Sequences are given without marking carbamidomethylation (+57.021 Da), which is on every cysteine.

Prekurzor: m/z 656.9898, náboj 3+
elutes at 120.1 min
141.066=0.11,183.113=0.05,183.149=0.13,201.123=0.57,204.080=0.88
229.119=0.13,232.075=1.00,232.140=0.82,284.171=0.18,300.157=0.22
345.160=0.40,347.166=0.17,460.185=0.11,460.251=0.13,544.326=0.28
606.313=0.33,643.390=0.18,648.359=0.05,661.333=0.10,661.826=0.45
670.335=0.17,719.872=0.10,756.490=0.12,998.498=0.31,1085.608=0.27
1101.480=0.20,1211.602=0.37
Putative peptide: CALDAVQGGVNSSHIIDGR (very high)
Elemental formula: C80H133N27O29S; Precursor error: -0.4 ppm; Bond coverage: 10 of 18; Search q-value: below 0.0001; From protein: Acetylglutamate kinase (argB, P59300); Protein positions: 258-276; Order not fixed by the main ion series: C1-A2, G8-V10, N11-I15, G18-R19
Explained peaks:
201.12,internal-LD-CO
204.08,a2
229.12,internal-LD
232.08,b2
232.14,y2
300.16,internal-ALD
345.16,b3
347.17,y3
460.19,b4
460.25,y4
606.31,y12 2+
661.33,y13-H2O 2+
661.83,y13-NH3 2+
670.34,y13 2+
719.87,y14 2+
998.50,y9
1211.60,y12

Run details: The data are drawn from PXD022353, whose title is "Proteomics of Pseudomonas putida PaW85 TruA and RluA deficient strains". Origin (species): Pseudomonas putida KT2440. The sample: strain: PaW85 (KT2440 isogenic); material: whole cells; genotype: rluA deletion; medium: M9 glucose + casamino acids; time: mid-log phase. Enzyme: trypsin. Analysis was carried out on LTQ Orbitrap XL.